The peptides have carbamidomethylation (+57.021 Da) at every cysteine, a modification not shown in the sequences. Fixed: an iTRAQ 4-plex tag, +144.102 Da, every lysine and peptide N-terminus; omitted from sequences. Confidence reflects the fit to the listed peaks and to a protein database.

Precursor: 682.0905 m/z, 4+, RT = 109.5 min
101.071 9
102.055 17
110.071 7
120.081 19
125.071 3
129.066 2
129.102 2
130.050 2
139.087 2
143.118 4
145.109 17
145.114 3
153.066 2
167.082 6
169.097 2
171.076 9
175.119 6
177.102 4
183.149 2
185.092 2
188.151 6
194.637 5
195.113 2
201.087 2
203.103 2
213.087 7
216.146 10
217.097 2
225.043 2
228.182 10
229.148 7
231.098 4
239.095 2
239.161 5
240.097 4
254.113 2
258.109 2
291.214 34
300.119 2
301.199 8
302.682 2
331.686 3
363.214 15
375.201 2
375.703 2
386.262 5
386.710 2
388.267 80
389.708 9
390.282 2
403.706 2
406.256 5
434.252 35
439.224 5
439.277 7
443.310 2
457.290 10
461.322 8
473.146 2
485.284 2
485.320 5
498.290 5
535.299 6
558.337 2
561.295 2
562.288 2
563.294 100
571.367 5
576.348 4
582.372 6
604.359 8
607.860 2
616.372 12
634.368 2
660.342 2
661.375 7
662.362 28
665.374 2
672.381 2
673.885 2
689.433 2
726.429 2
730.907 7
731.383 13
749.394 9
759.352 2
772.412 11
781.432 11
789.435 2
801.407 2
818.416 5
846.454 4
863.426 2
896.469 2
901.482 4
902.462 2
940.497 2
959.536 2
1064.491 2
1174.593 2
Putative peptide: AFAEVSSTETNDKGLQGFS(ph)PK (very high, 99%)
Chemical formula: C108[13C]9H186N28[15N]3O41P
Monoisotopic mass: 2724.3373 Da
Precursor mass error: -1.6 ppm
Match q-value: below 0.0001
Source protein: Kinesin-like protein KIF15 (Kif15, Q6P9L6)
Residues: 550-570
Protein's organism: Mus musculus
Neutral mass: 2724.333 Da
Order not shown by the fragments: S7-G14, L15-Q16, G17-S19
Peak annotations:
y1 291.21
y2 388.27
y2²⁺ 194.64
y5 759.35
b1 216.15
b2 363.21
b3 434.25
b4 563.29
b5 662.36
b6 749.39
b14²⁺ 863.43
y3-H3PO4 457.29
y3-H3PO4²⁺ 229.15
y4-H3PO4 604.36
y4-H3PO4²⁺ 302.68
y5-H3PO4 661.38
y6-H3PO4 789.44
y8-H3PO4 959.54
y9-H3PO4²⁺ 616.37
y10-H3PO4²⁺ 673.89
y11-H3PO4²⁺ 730.91
y12-H3PO4²⁺ 781.43
y14-H3PO4²⁺ 896.47
b6-H2O 731.38
b7-H2O 818.42
a1 188.15
a3 406.26
a4 535.30
a5 634.37
internal AE 201.09
internal TE-CO 203.10
internal TE-H2O 213.09
internal TE 231.10
internal KGL 443.31
internal DKGL 558.34
internal KGLQ 571.37
imm(Q) 101.07
imm(E) 102.06
imm(F) 120.08
intact tag 145.11

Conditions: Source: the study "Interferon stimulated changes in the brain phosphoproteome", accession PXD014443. Sample: Mus musculus. Conditions of this sample: material: primary astrocytes; extract: singly phosphorylated peptides; fraction: 2. Proteolysis: trypsin. The measurements were made on Q Exactive.